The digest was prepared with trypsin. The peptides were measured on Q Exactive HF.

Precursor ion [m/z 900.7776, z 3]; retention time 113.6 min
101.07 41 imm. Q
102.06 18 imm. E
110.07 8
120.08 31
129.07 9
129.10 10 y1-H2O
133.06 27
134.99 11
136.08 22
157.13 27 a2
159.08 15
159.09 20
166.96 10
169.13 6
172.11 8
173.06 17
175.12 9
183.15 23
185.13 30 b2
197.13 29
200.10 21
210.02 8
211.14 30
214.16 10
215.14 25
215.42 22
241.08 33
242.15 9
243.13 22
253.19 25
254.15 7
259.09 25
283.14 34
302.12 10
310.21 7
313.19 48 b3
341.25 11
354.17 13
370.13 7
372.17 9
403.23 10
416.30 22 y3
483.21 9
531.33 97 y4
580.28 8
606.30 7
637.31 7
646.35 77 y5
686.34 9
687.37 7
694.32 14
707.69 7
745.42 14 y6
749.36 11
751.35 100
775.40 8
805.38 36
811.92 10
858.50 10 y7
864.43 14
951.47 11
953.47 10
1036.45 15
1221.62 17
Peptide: IAQLEEELEEEQGNTELVN[Deamidated]DRLK
Estimated confidence: strong
Modified residues: deamidation on N19; Mass error: -1.0 ppm; Neutral mass: 2699.311 Da; Order not shown by the fragments: I1-A2, L4-E16, R21-K23